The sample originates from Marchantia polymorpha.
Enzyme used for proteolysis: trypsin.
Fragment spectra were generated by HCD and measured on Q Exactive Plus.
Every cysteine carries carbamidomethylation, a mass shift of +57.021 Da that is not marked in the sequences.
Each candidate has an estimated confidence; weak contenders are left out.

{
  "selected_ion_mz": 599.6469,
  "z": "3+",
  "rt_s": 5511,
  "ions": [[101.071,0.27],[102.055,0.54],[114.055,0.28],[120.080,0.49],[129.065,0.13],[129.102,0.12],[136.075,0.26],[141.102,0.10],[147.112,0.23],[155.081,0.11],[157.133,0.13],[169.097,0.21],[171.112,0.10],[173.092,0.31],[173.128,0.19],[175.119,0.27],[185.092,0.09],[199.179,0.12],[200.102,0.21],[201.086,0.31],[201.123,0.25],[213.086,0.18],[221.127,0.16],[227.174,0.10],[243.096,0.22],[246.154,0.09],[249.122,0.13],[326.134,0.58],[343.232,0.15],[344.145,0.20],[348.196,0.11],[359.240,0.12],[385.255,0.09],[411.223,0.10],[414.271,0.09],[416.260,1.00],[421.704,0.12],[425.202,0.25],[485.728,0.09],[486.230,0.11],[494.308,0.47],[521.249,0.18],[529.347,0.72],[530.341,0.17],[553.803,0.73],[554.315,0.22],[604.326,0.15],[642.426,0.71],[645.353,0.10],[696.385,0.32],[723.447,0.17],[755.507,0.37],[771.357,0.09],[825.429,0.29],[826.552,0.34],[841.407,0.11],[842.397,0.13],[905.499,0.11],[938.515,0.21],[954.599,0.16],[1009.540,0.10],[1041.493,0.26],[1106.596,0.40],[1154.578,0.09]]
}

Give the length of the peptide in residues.
Peptide length = 16 residues.

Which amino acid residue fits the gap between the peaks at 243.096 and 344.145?
The spacing comes out at 101.049. That corresponds to threonine (T), residue mass 101.048.

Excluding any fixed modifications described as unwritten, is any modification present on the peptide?
Yes. Modification entry: acetylation on the N-terminus.

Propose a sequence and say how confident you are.
1. [Acetyl]-AETVFTPALEAMPHIK (0.99)

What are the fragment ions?
  553.803 y10(2+)
  326.134 b3-H2O
  102.055 immonium E
  120.080 immonium F
  494.308 y4
  1106.596 y10
  696.385 y6
  825.429 y7
  114.055 b1
  425.202 b4-H2O
  147.112 y1
  243.096 b2
  938.515 y8
  344.145 b3
  604.326 y11(2+)
  129.102 y1-H2O
  841.407 b8-H2O
  1009.540 y9
  411.223 internal PALE
  1154.578 b11-H2O
Probably mixed in: AEGGGLSAQAQAILLGIAR, 3+, precursor 599.34. Ions: y1 175.119, b2 201.086, y2 246.154, y3 359.240, y4 416.260, y5 529.347, y6 642.426, y7 755.507, b9 771.357, y8 826.552, b10 842.397, b12 1041.493